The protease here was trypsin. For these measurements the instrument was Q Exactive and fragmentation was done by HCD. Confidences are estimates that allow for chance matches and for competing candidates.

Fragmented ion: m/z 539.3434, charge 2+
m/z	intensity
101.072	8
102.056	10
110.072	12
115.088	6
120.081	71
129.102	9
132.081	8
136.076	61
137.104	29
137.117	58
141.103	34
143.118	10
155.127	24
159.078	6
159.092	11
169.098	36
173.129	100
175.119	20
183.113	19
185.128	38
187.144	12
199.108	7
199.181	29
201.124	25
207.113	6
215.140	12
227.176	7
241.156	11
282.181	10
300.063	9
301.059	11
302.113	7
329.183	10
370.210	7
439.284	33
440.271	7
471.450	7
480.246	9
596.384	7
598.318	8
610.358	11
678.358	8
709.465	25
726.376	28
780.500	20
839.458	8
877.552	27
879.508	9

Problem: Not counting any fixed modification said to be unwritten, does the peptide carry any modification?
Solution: Yes, the peptide has a heavy SILAC label on K10.

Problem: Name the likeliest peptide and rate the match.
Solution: SLPALTNIIK(+8)
Est. probability: 0.99

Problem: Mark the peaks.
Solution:
* 137.12 = y(1)-18
* 155.13 = y(1)
* 173.13 = a(2)
* 183.11 = b(2)-18
* 201.12 = b(2)
* 282.18 = int(LPA)
* 329.18 = int(LTN)
* 439.28 = y(8)^2
* 596.38 = y(5)
* 610.36 = int(PALTNI)
* 709.47 = y(6)
* 780.50 = y(7)
* 877.55 = y(8)

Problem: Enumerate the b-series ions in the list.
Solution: b2.